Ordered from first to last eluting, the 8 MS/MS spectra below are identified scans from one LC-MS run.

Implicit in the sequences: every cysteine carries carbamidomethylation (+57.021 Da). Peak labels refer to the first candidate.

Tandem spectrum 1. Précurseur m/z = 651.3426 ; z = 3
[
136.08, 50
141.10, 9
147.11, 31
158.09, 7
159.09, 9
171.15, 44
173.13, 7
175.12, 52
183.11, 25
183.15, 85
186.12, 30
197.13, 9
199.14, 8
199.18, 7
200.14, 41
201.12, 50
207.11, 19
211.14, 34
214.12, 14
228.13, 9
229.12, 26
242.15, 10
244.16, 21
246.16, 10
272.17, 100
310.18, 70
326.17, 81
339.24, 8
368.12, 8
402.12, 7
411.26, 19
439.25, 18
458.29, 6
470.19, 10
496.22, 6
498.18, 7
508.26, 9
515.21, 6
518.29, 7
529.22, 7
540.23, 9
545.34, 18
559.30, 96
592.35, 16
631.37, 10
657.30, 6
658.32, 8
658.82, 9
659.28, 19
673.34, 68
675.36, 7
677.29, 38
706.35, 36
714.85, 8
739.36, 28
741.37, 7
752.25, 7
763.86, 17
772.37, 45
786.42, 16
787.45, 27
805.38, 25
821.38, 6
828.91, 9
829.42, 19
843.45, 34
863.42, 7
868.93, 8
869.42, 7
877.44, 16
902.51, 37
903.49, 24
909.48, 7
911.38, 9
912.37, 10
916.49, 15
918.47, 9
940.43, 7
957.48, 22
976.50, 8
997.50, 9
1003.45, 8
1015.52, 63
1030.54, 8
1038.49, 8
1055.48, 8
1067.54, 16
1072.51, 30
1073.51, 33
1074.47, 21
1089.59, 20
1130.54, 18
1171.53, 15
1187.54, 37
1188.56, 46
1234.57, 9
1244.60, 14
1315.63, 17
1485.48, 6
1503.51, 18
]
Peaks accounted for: 147.11 y1 +K; 310.18 y2 +Y; 540.23 y4 +DD; 677.29 y5 +H; 805.38 y6 +K; 918.47 y7 +I; 1015.52 y8 +P; 508.26 y8²⁺; 1130.54 y9 +D; 1244.60 y10 +N; 1315.63 y11 +A; 658.32 y11²⁺; 714.85 y12²⁺ +I; 772.37 y13²⁺ +D; 828.91 y14²⁺ +I; 877.44 y15²⁺ +P; 199.14 b2 +VV; 659.28 y5-H2O; 997.50 y8-H2O; 706.35 y12-NH3²⁺; 763.86 y13-NH3²⁺; 868.93 y15-NH3²⁺; 171.15 a2; 976.50 precursor²⁺; 326.17 internal-PID; 339.24 internal-PIK; 368.12 internal-HDD; 439.25 internal-PIDI; 136.08 Imm-Y; 658.82 y11²⁺+i
Best candidate: VVPIDIANDPIKHDDYK (confidence 99%)

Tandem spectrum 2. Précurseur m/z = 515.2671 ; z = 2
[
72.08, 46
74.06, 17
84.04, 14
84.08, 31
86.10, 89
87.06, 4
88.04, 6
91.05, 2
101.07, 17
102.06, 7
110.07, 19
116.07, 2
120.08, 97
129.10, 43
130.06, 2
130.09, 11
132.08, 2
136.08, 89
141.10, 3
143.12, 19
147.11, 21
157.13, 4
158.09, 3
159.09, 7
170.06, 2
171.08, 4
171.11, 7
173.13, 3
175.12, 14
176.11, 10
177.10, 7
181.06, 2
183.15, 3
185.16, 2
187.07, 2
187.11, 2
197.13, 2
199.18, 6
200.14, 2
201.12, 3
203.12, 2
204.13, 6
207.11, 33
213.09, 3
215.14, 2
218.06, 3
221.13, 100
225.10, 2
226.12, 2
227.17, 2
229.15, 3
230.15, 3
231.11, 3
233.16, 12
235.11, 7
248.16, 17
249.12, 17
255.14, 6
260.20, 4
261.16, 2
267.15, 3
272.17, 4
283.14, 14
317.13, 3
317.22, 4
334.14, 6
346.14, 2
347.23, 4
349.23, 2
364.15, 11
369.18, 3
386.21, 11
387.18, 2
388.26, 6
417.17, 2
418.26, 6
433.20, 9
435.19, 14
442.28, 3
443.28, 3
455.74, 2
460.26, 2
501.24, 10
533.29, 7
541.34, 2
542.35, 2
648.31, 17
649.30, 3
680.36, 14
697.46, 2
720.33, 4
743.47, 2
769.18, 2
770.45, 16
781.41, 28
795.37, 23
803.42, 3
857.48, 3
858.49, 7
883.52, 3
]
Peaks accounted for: 147.11 y1 +K; 248.16 y2 +T; 347.23 y3 +V; 418.26 y4 +A; 533.29 y5 +D; 267.15 y5²⁺; 680.36 y6 +F; 781.41 y7 +T; 249.12 b2 +TF; 129.10 y1-H2O; 130.09 y1-NH3; 230.15 y2-H2O; 201.12 y4-NH3²⁺; 455.74 y8-H2O²⁺; 231.11 b2-H2O; 74.06 a1; 221.13 a2; 334.14 internal-FDA; 346.14 internal-TFD-H2O; 364.15 internal-TFD; 387.18 internal-DAVT; 435.19 internal-TFDA; 72.08 Imm-V; 84.08 Imm-K-NH3; 88.04 Imm-D; 120.08 Imm-F
Best candidate: TFTFDAVTK (confidence 99%)

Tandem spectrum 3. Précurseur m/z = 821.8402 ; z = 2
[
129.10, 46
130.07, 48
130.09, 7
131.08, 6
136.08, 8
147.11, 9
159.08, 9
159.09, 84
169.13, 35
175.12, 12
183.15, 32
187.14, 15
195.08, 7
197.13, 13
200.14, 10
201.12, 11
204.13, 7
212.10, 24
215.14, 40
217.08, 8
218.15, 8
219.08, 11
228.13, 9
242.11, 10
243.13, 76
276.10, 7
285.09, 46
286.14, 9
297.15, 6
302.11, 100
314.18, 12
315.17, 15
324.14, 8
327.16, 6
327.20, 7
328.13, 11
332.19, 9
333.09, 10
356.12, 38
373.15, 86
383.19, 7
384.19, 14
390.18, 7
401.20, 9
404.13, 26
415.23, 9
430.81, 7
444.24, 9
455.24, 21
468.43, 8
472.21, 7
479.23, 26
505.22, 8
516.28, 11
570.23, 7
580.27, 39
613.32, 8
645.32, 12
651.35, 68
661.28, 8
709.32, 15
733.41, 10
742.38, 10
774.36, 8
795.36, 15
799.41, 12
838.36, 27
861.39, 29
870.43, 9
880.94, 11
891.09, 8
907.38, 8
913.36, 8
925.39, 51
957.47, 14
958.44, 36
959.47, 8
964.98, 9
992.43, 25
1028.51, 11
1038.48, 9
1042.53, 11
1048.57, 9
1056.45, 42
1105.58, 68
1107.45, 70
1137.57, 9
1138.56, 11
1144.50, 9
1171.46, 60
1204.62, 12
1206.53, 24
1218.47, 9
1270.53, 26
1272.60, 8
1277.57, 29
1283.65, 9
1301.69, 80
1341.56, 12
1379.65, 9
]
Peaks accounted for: 147.11 y1 +K; 204.13 y2 +G; 332.19 y3 +Q; 479.23 y4 +M[+15.9949]; 580.27 y5 +T; 709.32 y6 +E; 838.36 y7 +E; 925.39 y8 +S; 1056.45 y9 +M; 1171.46 y10 +D; 1270.53 y11 +V; 1341.56 y12 +A; 302.11 b2 +WD; 373.15 b3 +A; 472.21 b4 +V; 129.10 y1-H2O; 130.09 y1-NH3; 315.17 y3-NH3; 415.23 y4-CH4SO; 516.28 y5-CH4SO; 645.32 y6-CH4SO; 774.36 y7-CH4SO; 861.39 y8-CH4SO; 907.38 y8-H2O; 992.43 y9-CH4SO; 1206.53 y11-CH4SO; 1277.57 y12-CH4SO; 286.14 internal-DAV; 159.09 Imm-W
Best candidate: WDAVDMSEETM[+15.9949]QGK (confidence 99%)

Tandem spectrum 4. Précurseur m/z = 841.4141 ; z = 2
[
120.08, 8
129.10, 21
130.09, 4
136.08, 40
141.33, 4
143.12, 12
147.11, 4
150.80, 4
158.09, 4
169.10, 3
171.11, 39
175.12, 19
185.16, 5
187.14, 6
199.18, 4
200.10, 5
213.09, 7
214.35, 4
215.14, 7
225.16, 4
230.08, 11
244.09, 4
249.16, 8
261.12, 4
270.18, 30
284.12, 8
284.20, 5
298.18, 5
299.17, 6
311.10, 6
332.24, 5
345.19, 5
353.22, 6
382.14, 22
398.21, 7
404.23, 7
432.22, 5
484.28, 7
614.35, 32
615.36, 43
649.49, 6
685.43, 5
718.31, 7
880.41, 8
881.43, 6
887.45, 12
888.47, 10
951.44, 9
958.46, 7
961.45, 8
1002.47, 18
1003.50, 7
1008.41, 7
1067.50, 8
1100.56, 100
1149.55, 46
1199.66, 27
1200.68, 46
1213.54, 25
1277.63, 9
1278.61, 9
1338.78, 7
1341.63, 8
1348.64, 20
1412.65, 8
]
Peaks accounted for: 175.12 y1 +R; 404.23 y3 +TQ; 880.41 y7; 951.44 y8 +A; 1213.54 y10 +FD; 1341.63 y11 +Q; 1412.65 y12 +A; 171.11 b2 +AV; 270.18 b3 +V; 1278.61 b12; 158.09 y1-NH3; 887.45 y8-CH4SO; 1149.55 y10-CH4SO; 1348.64 y12-CH4SO; 143.12 a2; 299.17 internal-VAQ; 120.08 Imm-F
Best candidate: AVVAQFDASEM[+15.9949]ITQR (confidence 99%)

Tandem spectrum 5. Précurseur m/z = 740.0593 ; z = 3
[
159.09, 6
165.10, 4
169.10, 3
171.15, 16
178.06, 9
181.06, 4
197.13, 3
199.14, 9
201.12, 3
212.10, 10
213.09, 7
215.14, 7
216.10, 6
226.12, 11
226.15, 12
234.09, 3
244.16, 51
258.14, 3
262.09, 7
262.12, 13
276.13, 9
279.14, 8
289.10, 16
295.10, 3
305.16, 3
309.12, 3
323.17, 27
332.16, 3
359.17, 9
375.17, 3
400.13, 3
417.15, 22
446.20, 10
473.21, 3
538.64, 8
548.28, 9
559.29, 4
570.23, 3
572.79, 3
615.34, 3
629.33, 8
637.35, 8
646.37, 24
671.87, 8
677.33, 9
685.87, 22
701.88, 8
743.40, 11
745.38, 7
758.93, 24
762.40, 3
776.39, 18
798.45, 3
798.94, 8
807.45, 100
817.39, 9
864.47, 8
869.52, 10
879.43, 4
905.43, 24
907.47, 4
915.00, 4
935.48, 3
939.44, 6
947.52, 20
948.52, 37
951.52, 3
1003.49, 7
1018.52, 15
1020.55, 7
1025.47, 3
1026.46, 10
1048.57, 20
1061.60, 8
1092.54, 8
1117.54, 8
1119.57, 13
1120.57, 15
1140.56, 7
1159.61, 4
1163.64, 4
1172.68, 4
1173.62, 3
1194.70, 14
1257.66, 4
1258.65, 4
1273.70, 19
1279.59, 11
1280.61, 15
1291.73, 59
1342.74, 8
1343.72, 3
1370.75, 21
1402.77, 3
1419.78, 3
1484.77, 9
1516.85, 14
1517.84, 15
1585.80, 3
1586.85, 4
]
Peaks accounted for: 244.16 y2 +PK; 869.52 y7; 1291.73 y11; 646.37 y11²⁺; 1419.78 y12 +Q; 1516.85 y13 +P; 758.93 y13²⁺; 807.45 y14²⁺ +P; 864.47 y15²⁺ +N; 915.00 y16²⁺ +T; 262.12 b3 +GGF; 226.15 y2-H2O; 1402.77 y12-NH3; 701.88 y12-NH3²⁺; 798.45 y14-H2O²⁺; 798.94 y14-NH3²⁺; 473.21 b5-H2O; 323.17 internal-PPQ; 1517.84 y13+i
Best candidate: GGFQTNPPQPPLDRDQLLPK (confidence 99%)

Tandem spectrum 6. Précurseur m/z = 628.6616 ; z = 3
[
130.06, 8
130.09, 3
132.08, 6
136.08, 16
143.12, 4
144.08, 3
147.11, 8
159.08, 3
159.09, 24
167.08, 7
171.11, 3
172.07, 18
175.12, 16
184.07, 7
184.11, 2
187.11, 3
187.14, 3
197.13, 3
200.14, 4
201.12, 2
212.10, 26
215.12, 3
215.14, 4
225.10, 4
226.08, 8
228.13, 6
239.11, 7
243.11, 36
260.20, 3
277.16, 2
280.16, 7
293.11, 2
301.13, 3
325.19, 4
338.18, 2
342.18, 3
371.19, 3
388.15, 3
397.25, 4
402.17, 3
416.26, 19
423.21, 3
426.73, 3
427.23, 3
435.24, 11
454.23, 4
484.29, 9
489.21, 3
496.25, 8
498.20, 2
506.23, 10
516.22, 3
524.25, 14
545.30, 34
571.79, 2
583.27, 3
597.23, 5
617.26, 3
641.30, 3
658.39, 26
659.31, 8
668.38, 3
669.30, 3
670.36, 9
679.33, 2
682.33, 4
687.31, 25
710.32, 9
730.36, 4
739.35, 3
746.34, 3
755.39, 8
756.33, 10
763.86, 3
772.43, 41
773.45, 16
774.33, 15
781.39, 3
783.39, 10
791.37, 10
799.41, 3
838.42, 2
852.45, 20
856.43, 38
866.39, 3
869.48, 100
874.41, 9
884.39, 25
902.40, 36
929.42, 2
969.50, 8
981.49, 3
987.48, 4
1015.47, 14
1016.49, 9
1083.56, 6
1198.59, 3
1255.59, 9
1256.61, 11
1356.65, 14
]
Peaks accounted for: 175.12 y1 +R; 416.26 y3 +QL; 545.30 y4 +E; 658.39 y5 +I; 772.43 y6 +N; 869.48 y7 +P; 435.24 y7²⁺; 524.25 b5; 687.31 b6 +Y; 774.33 b7 +S; 902.40 b8 +Q; 755.39 y6-NH3; 852.45 y7-NH3; 426.73 y7-NH3²⁺; 506.23 b5-H2O; 669.30 b6-H2O; 756.33 b7-H2O; 884.39 b8-H2O; 746.34 a7; 874.41 a8; 143.12 internal-GL-CO; 171.11 internal-GL; 184.11 internal-PN-CO; 187.14 internal-LT-CO; 197.13 internal-LT-H2O; 200.14 internal-NI-CO; 212.10 internal-PN; 215.14 internal-LT; 228.13 internal-NI; 239.11 internal-TH; 301.13 internal-HY; 325.19 internal-LPN; 371.19 internal-IEQ; 402.17 internal-THY; 454.23 internal-PNIE; 489.21 internal-THYS; 516.22 internal-HYSQ; 136.08 Imm-Y
Best candidate: DGLTHYSQLPNIEQLR (confidence 99%)
Another precursor seems to contribute: NGAVWTGDNIGEWSHLK [z=3] - 147.11 y1; 172.07 b2; 243.11 b3; 260.20 y2; 342.18 b4; 397.25 y3; 484.29 y4; 670.36 y5; 799.41 y6; 856.43 y7; 1083.56 y9; 1198.59 y10; 1356.65 y12

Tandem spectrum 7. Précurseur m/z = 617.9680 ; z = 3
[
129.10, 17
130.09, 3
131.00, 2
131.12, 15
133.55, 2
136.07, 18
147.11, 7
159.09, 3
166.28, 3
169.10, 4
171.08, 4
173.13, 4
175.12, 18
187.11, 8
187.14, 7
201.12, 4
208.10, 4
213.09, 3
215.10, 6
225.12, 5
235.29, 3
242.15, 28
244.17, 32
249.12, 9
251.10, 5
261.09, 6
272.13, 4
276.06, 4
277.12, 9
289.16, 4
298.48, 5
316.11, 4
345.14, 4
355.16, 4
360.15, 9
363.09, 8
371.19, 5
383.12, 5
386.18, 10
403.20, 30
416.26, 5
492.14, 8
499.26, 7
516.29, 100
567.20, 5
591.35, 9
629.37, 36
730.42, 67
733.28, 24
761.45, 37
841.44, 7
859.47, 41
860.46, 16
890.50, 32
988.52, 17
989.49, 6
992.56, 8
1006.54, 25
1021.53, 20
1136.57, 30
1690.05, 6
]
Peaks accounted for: 175.12 y1 +R; 289.16 y2 +N; 403.20 y3 +N; 516.29 y4 +I; 629.37 y5 +I; 730.42 y6 +T; 859.47 y7 +E; 1006.54 y8 +F; 242.15 b2 +LQ; 371.19 b3 +E; 733.28 b6 +SCD; 272.13 y2-NH3; 386.18 y3-NH3; 499.26 y4-NH3; 841.44 y7-H2O; 988.52 y8-H2O; 989.49 y8-NH3; 225.12 b2-NH3; 249.12 internal-FE-CO; 276.06 internal-CD; 277.12 internal-FE; 363.09 internal-SCD; 492.14 internal-ESCD
Best candidate: LQESCDIFETIINNR (confidence 99%)
Another precursor seems to contribute: VDMEGLFSLPK [z=2] - 147.11 y1; 215.10 b2; 244.17 y2; 591.35 y5; 761.45 y7; 890.50 y8; 1021.53 y9; 1136.57 y10

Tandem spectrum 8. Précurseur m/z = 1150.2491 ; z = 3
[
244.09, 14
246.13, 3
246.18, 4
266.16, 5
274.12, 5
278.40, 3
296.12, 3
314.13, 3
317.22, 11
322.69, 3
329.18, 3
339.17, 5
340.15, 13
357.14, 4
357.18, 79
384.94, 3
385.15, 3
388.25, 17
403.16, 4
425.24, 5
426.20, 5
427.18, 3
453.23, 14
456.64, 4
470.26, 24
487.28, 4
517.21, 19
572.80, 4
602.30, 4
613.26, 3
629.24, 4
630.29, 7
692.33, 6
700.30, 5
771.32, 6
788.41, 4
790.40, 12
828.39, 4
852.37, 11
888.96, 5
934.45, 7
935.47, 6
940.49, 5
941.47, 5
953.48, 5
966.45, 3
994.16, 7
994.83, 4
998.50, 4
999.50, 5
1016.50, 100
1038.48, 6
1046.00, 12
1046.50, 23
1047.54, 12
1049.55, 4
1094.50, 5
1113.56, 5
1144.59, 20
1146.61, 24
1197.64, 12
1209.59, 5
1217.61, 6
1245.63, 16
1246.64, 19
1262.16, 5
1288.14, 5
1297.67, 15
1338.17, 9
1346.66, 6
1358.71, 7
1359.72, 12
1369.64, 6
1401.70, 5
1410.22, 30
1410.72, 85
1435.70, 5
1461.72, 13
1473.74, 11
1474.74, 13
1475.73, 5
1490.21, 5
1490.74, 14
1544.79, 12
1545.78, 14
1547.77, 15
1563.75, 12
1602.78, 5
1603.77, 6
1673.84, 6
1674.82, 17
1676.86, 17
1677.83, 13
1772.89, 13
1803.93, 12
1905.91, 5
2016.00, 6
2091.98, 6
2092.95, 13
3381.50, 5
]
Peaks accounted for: 246.18 y2 +VK; 317.22 y3 +A; 388.25 y4 +A; 790.40 y7 +SWE; 1016.50 y9 +PE; 1144.59 y10 +K; 572.80 y10²⁺; 1245.63 y11 +T; 1358.71 y12 +L; 1473.74 y13 +D; 1544.79 y14 +A; 1673.84 y15 +E; 1772.89 y16 +V; 1410.22 y25²⁺; 1490.21 y26²⁺ +C; 357.18 b3 +LNE; 470.26 b4 +L; 630.29 b5 +C; 1563.75 b13; 1676.86 b14 +I; 1046.00 b18²⁺; 998.50 y9-H2O; 999.50 y18-NH3²⁺; 1401.70 y25-NH3²⁺; 1602.78 y28-NH3²⁺; 339.17 b3-H2O; 340.15 b3-NH3; 453.23 b4-NH3; 613.26 b5-NH3; 329.18 a3; 602.30 a5; 244.09 internal-NE; 246.13 internal-LC-CO; 266.16 internal-HK; 274.12 internal-LC; 296.12 internal-PES-H2O; 314.13 internal-PES; 385.15 internal-ELC-H2O; 403.16 internal-ELC; 427.18 internal-PEAE; 517.21 internal-NELC; 692.33 internal-PEAEHK; 1046.50 b18²⁺+i; 1246.64 y11+i; 1410.72 y25²⁺+i; 1474.74 y13+i; 1545.78 y14+i
Best candidate: LNELCPEAEHKLEIVEADLTKPESWEAAVK (confidence 99%)

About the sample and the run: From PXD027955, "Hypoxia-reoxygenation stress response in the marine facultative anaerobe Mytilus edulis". This one is from Mytilus edulis. Conditions of this sample: material: digestive gland mitochondria; extract: phosphoprotein enrichment; treatment: normoxic control. Peptides were produced with trypsin as the protease. Mass spectrometer: Q Exactive.